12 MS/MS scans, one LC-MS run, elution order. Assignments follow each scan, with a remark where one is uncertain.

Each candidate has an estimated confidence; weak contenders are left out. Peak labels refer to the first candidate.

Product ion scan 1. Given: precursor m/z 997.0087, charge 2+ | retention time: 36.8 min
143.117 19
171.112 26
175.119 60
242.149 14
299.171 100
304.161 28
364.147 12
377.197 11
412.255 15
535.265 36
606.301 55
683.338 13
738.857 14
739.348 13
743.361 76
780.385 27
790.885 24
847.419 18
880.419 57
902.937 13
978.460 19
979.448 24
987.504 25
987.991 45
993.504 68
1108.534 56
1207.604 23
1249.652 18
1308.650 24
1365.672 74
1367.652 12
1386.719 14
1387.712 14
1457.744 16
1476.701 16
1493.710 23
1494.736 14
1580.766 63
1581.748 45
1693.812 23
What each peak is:
y1: 175.12
y3: 377.20
y5: 535.27
y6: 606.30
y7: 743.36
y8: 880.42
y9: 993.50
y10: 1108.53
y11: 1207.60
y12: 1308.65
y13: 1365.67
y13^2: 683.34
y14: 1493.71
y15: 1580.77
y15^2: 790.89
y16^2: 847.42
b2: 171.11
b3: 299.17
b4: 412.26
b12: 1249.65
b13: 1386.72
b14: 1457.74
y14-NH3: 1476.70
y14-NH3^2: 738.86
y17-NH3^2: 902.94
a2: 143.12
precursor-H2O^2: 987.50
precursor-NH3^2: 987.99
internal-LQ: 242.15
b13+i: 1387.71
Rank 1: GLQISQGTVDIHHAGTAMR as its M+1 isotope
Posterior probability: 90%
Mods: none; Calculated monoisotopic mass: 1991.0007 Da

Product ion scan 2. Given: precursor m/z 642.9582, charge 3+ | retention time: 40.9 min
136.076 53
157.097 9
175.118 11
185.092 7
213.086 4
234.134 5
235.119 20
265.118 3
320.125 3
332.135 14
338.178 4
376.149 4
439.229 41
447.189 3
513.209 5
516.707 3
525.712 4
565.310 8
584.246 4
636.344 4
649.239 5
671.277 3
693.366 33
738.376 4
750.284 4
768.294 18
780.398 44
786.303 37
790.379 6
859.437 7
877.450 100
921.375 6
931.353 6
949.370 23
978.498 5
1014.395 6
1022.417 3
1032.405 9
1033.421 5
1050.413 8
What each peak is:
y1: 175.12
y2: 338.18
y4: 565.31
y5: 636.34
y6: 693.37
y7: 780.40
y8: 877.45
y8^2: 439.23
y9: 978.50
b2: 235.12
b4: 513.21
b5: 584.25
b6: 671.28
b7: 786.30
b8: 949.37
b9: 1050.41
b9^2: 525.71
y8-H2O: 859.44
b3-H2O: 332.14
b7-H2O: 768.29
b8-H2O: 931.35
b9-H2O: 1032.41
b9-H2O^2: 516.71
a8: 921.38
a9: 1022.42
internal-PS-CO: 157.10
internal-PS: 185.09
internal-PD: 213.09
internal-YT: 265.12
internal-PDY: 376.15
internal-PDYA: 447.19
imm Y: 136.08
Rank 1: HPDYASDYTPSGANLYR
Posterior probability: 99%
Mods: none; Calculated monoisotopic mass: 1925.8544 Da; Error: -0.8 ppm

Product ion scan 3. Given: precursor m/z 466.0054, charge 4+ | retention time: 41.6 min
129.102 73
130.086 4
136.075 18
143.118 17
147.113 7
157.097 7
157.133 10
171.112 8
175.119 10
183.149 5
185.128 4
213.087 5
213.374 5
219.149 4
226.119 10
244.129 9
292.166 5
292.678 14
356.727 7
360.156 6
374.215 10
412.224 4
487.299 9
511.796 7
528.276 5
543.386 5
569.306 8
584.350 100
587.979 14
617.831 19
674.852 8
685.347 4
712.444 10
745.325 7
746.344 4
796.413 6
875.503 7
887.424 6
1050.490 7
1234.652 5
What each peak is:
y1: 175.12
y3: 374.22
y4: 487.30
y5: 584.35
y5^2: 292.68
y6: 712.44
y6^2: 356.73
y7: 875.50
y8^2: 511.80
y9^2: 569.31
y10: 1234.65
y10^2: 617.83
y10^3: 412.22
y11^2: 674.85
y13^2: 796.41
y15^3: 587.98
b2: 157.10
a2: 129.10
internal-GI-CO: 143.12
internal-LA-CO: 157.13
internal-GI: 171.11
internal-LA: 185.13
internal-PD: 213.09
internal-DK: 244.13
internal-YK: 292.17
internal-PDF: 360.16
imm Y: 136.08
Rank 1: VGIDKNPDFYKPLAQR
Posterior probability: 99%
Mods: none; Calculated monoisotopic mass: 1859.9894 Da; Error: +1.7 ppm

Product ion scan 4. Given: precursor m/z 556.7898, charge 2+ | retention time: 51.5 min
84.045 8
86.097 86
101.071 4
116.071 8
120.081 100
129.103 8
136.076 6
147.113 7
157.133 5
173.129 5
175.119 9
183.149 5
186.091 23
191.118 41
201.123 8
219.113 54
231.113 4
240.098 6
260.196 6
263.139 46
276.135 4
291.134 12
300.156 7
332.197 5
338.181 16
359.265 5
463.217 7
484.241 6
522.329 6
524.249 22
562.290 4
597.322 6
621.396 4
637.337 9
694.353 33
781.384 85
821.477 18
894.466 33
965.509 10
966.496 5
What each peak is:
y1: 175.12
y2: 338.18
y4: 524.25
y5: 637.34
y6: 694.35
y7: 781.38
y8: 894.47
y9: 965.51
b2: 219.11
b3: 332.20
a2: 191.12
internal-IS-CO: 173.13
internal-IS: 201.12
internal-LGE: 300.16
internal-LGEY: 463.22
imm E-H2O: 84.05
imm L/I: 86.10
imm F: 120.08
imm Y: 136.08
Rank 1: FAISGLGEYR
Posterior probability: 99%
Mods: none; Calculated monoisotopic mass: 1111.5662 Da; Error: -1.0 ppm

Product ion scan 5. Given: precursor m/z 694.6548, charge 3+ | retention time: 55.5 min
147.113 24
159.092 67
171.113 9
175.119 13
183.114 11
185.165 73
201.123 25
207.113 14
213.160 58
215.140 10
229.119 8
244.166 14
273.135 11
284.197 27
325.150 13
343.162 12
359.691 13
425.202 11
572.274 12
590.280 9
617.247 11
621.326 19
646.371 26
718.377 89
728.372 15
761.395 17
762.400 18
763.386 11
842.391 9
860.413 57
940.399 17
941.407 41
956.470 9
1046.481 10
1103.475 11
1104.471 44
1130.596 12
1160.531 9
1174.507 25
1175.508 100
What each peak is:
y1: 147.11
y3: 425.20
y5: 621.33
y6: 718.38
y6^2: 359.69
internal-PPVYD: 572.27
imm W: 159.09
Rank 1: VGSMEEVSTSGNWPPVYDK
Posterior probability: 60%

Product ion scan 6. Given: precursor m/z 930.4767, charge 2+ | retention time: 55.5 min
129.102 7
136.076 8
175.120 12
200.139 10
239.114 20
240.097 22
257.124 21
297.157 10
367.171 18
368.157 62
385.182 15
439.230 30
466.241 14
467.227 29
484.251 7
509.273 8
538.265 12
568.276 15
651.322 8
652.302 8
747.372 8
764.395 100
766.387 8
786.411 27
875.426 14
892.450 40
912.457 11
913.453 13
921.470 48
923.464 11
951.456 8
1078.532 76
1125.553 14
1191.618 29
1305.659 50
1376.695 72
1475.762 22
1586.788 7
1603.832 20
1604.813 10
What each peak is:
y1: 175.12
y3: 439.23
y4: 568.28
y6: 764.40
y7: 892.45
y8: 1078.53
y9: 1191.62
y10: 1305.66
y11: 1376.70
y12: 1475.76
y13: 1603.83
b2: 257.12
b3: 385.18
b4: 484.25
y6-NH3: 747.37
y7-NH3: 875.43
y13-NH3: 1586.79
b2-H2O: 239.11
b2-NH3: 240.10
b3-H2O: 367.17
b3-NH3: 368.16
b4-H2O: 466.24
b4-NH3: 467.23
b5-NH3: 538.27
b6-H2O: 651.32
b6-NH3: 652.30
precursor-H2O^2: 921.47
imm Y: 136.08
Rank 1: QQQVANLWQPVEYTR
Posterior probability: 99%
Mods: none; Calculated monoisotopic mass: 1858.9326 Da; Error: +3.4 ppm

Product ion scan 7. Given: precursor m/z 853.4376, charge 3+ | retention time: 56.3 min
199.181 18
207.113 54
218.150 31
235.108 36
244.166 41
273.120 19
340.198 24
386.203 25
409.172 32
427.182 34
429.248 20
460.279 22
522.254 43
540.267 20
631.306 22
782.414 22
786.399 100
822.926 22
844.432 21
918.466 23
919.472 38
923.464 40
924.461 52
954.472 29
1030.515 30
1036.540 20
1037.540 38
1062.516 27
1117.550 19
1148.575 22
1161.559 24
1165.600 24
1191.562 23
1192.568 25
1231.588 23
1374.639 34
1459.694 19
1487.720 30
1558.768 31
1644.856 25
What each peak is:
y8: 954.47
y9: 1117.55
y10: 1231.59
y12: 1459.69
y18^2: 1030.52
b4: 386.20
Rank 1: LSNALGVTTNKDINYSTLDEYVK
Posterior probability: 90%
Mods: none; Calculated monoisotopic mass: 2557.2912 Da; Error: -0.1 ppm

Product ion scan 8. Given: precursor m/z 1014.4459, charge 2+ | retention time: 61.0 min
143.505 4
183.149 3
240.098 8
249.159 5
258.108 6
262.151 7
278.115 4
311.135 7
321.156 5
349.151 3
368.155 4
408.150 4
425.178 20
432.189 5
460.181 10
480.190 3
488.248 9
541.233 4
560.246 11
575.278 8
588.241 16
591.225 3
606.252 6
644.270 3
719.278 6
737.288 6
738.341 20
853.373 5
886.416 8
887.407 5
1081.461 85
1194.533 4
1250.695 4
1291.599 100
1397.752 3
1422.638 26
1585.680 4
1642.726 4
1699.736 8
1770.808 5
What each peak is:
y2: 262.15
y4: 488.25
y5: 575.28
y6: 738.34
y7: 853.37
y9: 1081.46
y9^2: 541.23
y10: 1194.53
y11: 1291.60
y12: 1422.64
y13: 1585.68
y14: 1642.73
y15: 1699.74
y16: 1770.81
b2: 258.11
b6: 606.25
b7: 737.29
b2-H2O: 240.10
b3-H2O: 311.14
b4-H2O: 368.16
b5-H2O: 425.18
b6-H2O: 588.24
b7-H2O: 719.28
internal-GGY: 278.12
internal-AGGY: 349.15
Rank 1: EQAGGYMPIPMDYSPESR
Posterior probability: 99%
Mods: none; Calculated monoisotopic mass: 2026.8765 Da; Error: +0.4 ppm

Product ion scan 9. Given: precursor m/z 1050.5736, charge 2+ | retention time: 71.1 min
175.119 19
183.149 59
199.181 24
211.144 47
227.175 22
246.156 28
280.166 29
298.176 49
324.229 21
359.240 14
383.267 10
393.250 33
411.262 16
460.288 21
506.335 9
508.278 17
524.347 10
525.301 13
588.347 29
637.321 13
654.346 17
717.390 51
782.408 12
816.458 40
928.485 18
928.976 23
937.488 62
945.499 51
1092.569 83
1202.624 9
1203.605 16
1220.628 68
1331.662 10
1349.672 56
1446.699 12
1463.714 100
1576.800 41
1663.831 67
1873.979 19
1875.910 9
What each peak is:
y1: 175.12
y2: 246.16
y3: 359.24
y4: 460.29
y5: 588.35
y6: 717.39
y7: 816.46
y8: 945.50
y9: 1092.57
y10: 1220.63
y11: 1349.67
y12: 1463.71
y13: 1576.80
y14: 1663.83
y16: 1873.98
y16^2: 937.49
b2: 227.18
b3: 324.23
b5: 524.35
y10-H2O: 1202.62
y10-NH3: 1203.61
y11-H2O: 1331.66
y12-NH3: 1446.70
y16-NH3^2: 928.98
b5-H2O: 506.34
a2: 199.18
internal-LP-CO: 183.15
internal-LP: 211.14
internal-PLS-H2O: 280.17
internal-PLS: 298.18
internal-LPLS: 411.26
internal-PLSLN: 525.30
internal-PLSLNE: 654.35
Rank 1: LLPLSLNEQFEVEQTIAR
Posterior probability: 99%
Mods: none; Calculated monoisotopic mass: 2099.1263 Da; Error: +3.0 ppm

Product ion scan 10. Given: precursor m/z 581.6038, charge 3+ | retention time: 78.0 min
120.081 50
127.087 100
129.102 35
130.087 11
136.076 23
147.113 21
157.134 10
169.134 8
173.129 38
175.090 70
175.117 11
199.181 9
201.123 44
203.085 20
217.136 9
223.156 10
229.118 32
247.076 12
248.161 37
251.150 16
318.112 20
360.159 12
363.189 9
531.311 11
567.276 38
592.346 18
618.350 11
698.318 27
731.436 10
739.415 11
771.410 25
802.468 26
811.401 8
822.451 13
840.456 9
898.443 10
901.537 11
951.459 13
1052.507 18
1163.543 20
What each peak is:
y1: 147.11
y2: 248.16
y3: 363.19
y5: 567.28
b2: 203.09
b3: 318.11
y1-H2O: 129.10
y1-NH3: 130.09
a2: 175.09
internal-MDL: 360.16
imm F: 120.08
Rank 1: AMDLMQTASLNGFDTK
Posterior probability: 90%
Mods: none; Calculated monoisotopic mass: 1741.8015 Da; Error: -6.8 ppm
Looks chimeric with: HLLIDFTVALDKLDK/3 at m/z 581.00, with b2 251.15, b5 592.35, y5 618.35, b6 739.42, y7 802.47, b7 840.46, y8 901.54

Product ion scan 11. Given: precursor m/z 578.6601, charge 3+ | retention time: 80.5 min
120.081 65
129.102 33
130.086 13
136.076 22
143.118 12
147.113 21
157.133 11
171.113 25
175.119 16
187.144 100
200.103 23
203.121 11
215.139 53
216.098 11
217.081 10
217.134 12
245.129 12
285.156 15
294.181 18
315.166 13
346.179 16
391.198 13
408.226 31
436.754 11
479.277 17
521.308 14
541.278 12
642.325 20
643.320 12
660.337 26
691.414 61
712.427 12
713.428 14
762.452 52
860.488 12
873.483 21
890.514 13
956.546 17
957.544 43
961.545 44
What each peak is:
y1: 147.11
y2: 294.18
y3: 408.23
y4: 521.31
y6: 691.41
y7: 762.45
y8: 890.51
y9: 961.55
b2: 215.14
b3: 346.18
b6: 660.34
y1-H2O: 129.10
y1-NH3: 130.09
y3-NH3: 391.20
y8-NH3: 873.48
b5-H2O: 541.28
b6-H2O: 642.33
b6-NH3: 643.32
a2: 187.14
internal-LG-CO: 143.12
internal-LG: 171.11
internal-AQ: 200.10
internal-NT: 216.10
internal-GLN: 285.16
internal-VNT: 315.17
imm F: 120.08
Rank 1: TLMVNTIAQALGLNFK
Posterior probability: 99%
Mods: none; Calculated monoisotopic mass: 1732.9546 Da; Error: +2.2 ppm

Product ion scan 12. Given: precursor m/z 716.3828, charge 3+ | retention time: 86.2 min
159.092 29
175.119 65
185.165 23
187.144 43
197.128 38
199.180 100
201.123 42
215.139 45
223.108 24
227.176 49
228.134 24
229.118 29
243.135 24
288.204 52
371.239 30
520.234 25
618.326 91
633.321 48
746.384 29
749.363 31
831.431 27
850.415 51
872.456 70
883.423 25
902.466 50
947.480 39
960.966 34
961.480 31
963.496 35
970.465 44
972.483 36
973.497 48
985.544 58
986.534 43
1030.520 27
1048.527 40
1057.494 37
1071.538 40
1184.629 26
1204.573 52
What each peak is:
y6: 618.33
y7: 749.36
y8: 850.42
y9: 963.50
b9: 972.48
b10: 1071.54
b11: 1184.63
imm W: 159.09
Rank 1: IKGGWTDVDVIITMPSVMGK
Posterior probability: 90%
Mods: none; Calculated monoisotopic mass: 2146.1166 Da; Error: +4.6 ppm

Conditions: organism=Maribacter sp. MAR_2009_72. Proteolytic enzyme: trypsin. Setup: Q Exactive HF, HCD.